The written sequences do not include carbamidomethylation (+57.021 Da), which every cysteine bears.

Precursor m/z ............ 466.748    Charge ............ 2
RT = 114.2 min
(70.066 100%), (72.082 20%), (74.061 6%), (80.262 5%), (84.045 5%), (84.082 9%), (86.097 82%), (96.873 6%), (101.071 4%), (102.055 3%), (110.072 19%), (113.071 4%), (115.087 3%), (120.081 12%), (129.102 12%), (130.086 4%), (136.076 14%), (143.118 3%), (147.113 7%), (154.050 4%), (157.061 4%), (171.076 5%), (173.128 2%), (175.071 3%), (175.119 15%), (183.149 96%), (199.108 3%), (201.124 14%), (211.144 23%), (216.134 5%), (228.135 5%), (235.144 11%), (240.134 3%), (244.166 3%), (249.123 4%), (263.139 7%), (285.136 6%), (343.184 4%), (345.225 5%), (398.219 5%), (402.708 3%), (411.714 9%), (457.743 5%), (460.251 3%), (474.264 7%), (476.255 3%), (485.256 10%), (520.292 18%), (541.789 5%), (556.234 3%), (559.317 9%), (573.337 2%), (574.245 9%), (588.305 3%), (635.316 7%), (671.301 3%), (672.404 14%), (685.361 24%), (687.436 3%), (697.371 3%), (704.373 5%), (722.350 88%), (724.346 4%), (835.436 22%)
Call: PISDMLTR
Probability: 0.98
Share of listed intensity explained: 60%
Cleavage: one end was not made by the enzyme
Stretches of unproven order: M5-T7
Annotation: y1 +R (175.119); y4 +MLT (520.292); y5 +D (635.316); y6 +S (722.350); y7 +I (835.436); b2 +PI (211.144); a2 (183.149); p-H2O^2 (457.743); int IS-CO (173.128); int IS (201.124); imm. P (70.066); imm. T (74.061); imm. L/I (86.097)

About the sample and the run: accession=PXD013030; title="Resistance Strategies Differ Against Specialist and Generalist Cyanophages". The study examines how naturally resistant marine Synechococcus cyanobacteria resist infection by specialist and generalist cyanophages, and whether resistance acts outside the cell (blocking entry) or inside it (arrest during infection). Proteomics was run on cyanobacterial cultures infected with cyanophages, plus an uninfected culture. Recorded for this sample: organism: Synechococcus; treatment: cyanophage infection. Digestion was done with trypsin. Instrument: Q Exactive (fragmentation by HCD).